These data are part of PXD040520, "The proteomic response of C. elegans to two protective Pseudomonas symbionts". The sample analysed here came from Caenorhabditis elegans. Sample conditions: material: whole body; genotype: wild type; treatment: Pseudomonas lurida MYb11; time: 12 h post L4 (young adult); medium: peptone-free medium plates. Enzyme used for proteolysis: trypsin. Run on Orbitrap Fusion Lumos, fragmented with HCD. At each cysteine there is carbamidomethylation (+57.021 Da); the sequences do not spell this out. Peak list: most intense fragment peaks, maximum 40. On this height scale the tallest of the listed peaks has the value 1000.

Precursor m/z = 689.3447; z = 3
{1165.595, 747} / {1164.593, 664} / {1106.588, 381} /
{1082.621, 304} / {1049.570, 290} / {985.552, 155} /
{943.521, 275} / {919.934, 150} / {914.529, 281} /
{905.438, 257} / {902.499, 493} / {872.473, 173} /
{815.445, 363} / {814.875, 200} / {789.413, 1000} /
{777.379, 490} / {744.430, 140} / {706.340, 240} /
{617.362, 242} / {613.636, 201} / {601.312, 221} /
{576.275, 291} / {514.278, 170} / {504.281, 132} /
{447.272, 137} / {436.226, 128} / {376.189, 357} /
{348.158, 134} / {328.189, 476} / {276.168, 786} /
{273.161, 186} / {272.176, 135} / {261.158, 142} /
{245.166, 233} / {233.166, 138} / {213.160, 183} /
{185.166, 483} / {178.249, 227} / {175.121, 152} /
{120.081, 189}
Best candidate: AGLSELLFGCIQASDIDTR, 90%
PTMs: only the fixed ones
Theoretical neutral mass: 2065.0150 Da
Explained intensity: 19%
Cleavages seen: 6 of 18
Protein's organism: Caenorhabditis elegans
Measured neutral mass: 2065.012 Da
Fragment assignments: 120.081 (imm. F); 175.121 (y1); 276.168 (y2); 504.281 (y4); 706.340 (y6); 777.379 (y7); 905.438 (y8)